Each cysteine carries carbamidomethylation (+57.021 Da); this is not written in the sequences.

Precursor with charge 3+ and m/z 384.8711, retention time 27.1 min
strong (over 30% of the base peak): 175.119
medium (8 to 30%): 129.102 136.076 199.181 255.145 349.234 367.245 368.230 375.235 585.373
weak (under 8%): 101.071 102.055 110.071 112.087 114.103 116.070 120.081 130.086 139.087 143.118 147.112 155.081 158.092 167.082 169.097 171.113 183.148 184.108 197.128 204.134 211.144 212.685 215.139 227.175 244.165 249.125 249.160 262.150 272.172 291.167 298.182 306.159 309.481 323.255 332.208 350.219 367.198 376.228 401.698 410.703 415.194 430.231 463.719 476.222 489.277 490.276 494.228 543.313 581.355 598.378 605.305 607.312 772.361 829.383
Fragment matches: 102.055: imm E, 110.071: imm H, 129.102: y1-H2O+, 130.086: y1-NH3+, 147.112: y1+, 199.181: a2+, 204.134: y2+, 227.175: b2+, 291.167: y3+, 309.481: y10+++, 415.194: y9++, 463.719: y10++, 772.361: y8+, 829.383: y9+
ID: ILPGGSAEHSGK, 0.90
Modified residues: none
Molecular formula: C49H81N15O17
Theoretical neutral mass: 1151.5935 Da
Precursor error: -1.7 ppm
Explained intensity: 16%
Species: Mus musculus

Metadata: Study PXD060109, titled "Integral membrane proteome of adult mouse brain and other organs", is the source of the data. Source species: Mus musculus. Experimental condition: genotype: wild type; material: forebrain; extract: integral membrane fraction (carbonate-extracted); time: adult. The proteins had been digested by trypsin.